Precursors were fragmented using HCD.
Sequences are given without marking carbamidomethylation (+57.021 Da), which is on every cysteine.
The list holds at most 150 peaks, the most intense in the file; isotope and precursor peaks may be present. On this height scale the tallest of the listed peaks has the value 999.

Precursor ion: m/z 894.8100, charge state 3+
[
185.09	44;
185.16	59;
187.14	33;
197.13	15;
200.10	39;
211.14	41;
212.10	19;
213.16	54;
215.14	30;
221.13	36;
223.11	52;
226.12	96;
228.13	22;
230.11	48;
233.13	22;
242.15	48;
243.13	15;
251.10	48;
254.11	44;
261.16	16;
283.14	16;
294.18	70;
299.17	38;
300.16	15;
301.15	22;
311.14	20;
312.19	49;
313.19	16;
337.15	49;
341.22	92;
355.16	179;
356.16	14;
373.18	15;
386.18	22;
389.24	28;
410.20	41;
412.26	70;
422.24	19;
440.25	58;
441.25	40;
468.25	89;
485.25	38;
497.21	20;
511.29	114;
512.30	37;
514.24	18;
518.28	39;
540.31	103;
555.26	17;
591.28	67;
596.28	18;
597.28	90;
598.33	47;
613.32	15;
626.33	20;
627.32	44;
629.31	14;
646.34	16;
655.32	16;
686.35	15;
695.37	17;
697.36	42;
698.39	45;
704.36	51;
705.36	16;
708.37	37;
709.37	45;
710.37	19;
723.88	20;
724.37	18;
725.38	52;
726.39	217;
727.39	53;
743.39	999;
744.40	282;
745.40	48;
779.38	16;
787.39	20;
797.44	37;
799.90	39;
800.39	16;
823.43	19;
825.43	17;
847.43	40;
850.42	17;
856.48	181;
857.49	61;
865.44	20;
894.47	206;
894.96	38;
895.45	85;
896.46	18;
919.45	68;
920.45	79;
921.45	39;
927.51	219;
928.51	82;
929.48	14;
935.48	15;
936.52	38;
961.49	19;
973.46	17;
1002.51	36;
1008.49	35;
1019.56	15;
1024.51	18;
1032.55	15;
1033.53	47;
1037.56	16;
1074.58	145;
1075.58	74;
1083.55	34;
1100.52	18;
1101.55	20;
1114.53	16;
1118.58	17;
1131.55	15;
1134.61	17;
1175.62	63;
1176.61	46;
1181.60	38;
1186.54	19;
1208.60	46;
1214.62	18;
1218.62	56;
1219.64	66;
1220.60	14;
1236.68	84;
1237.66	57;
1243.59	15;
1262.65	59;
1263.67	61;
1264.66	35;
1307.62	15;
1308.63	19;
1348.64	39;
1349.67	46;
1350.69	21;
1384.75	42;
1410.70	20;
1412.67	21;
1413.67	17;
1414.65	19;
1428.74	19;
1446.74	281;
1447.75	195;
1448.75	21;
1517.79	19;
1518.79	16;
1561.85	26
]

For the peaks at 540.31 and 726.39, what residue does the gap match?
They sit 186.08 apart, and that matches tryptophan (W) (residue mass 186.08).

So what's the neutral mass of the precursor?
2681.408 Da; that is (m/z − 1.00728) times 3.

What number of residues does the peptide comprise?
Residues: 25.

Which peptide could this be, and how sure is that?
#1 VLQAGAWPLTQAPSSTFAIPQELEK: 99%

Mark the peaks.
| m/z | ion |
|---|---|
| 185.09 | int(PS) |
| 185.16 | a2 |
| 187.14 | int(LT-CO) |
| 197.13 | int(LT-H2O) |
| 200.10 | int(QA) |
| 211.14 | int(PL) |
| 212.10 | int(TQ-H2O) |
| 213.16 | b2 |
| 215.14 | int(LT) |
| 226.12 | int(PQ) |
| 230.11 | int(TQ) |
| 242.15 | int(LQ) |
| 243.13 | int(EL) |
| 283.14 | int(TQA-H2O) |
| 294.18 | int(PLT-H2O) |
| 301.15 | int(TQA) |
| 312.19 | int(PLT) |
| 313.19 | int(LQA) |
| 337.15 | int(PQE-H2O) |
| 341.22 | b3 |
| 355.16 | int(PQE) |
| 386.18 | int(AGAW) |
| 389.24 | y3 |
| 412.26 | b4 |
| 440.25 | int(PLTQ) |
| 468.25 | int(IPQE) |
| 511.29 | int(PLTQA) |
| 518.28 | y4 |
| 540.31 | b6 |
| 591.28 | int(PSSTFA) |
| 597.28 | int(PQELE) |
| 629.31 | y5-NH3 |
| 646.34 | y5 |
| 709.37 | b7-NH3 |
| 710.37 | b7-NH3 isotope |
| 723.88 | y13++ |
| 725.38 | y6-H2O |
| 726.39 | b7 |
| 727.39 | b7 isotope |
| 743.39 | y6 |
| 744.40 | y6 isotope |
| 745.40 | y6 2nd isotope |
| 856.48 | y7 |
| 857.49 | y7 isotope |
| 865.44 | y16-NH3++ |
| 927.51 | y8 |
| 936.52 | b9 |
| 1019.56 | b10-H2O |
| 1037.56 | b10 |
| 1074.58 | y9 |
| 1075.58 | y9 isotope |
| 1175.62 | y10 |
| 1219.64 | b12-NH3 |
| 1236.68 | b12 |
| 1262.65 | y11 |
| 1428.74 | y13-H2O |
| 1446.74 | y13 |
| 1447.75 | y13 isotope |
| 1448.75 | y13 2nd isotope |
| 1517.79 | y14 |
| 1518.79 | y14 isotope |

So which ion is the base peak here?
The peak at m/z 743.39 is y6: the last 6 residues (PQELEK), charge 1+.